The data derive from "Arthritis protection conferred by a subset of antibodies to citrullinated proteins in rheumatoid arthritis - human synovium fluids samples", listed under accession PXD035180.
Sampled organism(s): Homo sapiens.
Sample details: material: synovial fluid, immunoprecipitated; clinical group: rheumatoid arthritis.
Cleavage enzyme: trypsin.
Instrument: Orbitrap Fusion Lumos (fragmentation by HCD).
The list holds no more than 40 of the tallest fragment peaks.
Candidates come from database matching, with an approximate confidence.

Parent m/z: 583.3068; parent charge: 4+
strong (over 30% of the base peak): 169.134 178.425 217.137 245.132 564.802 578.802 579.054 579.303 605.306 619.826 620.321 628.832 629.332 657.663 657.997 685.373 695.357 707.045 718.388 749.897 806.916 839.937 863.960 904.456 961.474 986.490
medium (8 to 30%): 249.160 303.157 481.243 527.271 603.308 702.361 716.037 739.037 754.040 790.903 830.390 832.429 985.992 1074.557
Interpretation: KGGSFQLNELQGLKSC[+57.0215]HTGLR (good, 90%)
Modified residues: carbamidomethylation on C16 | Molecular formula: C99H164N32O31S | Mass error: +0.9 ppm | Explained intensity: 53% | Backbone bonds with an ion: 7 of 20 | Protein: Lactotransferrin (LTF, P02788) | Measured neutral mass: 2329.198 Da | Order not shown by the fragments: K1-Q6, G12-K14, S15-R21
Labelled peaks:
- y7, 830.390
- y10^2 +GLK, 564.802
- y11^2 +Q, 628.832
- y12^2 +L, 685.373
- y13^2 +E, 749.897
- y14^2 +N, 806.916
- b6, 605.306
- b6^2, 303.157
- b7 +L, 718.388
- b8 +N, 832.429
- b9 +E, 961.474
- b9^2, 481.243
- b10 +L, 1074.557
- y11-H2O^2, 619.826
- y11-NH3^2, 620.321
- precursor-H2O^4, 578.802
- precursor-NH3^4, 579.054
- precursor-NH3^4 iso1, 579.303
- y11^2 iso1, 629.332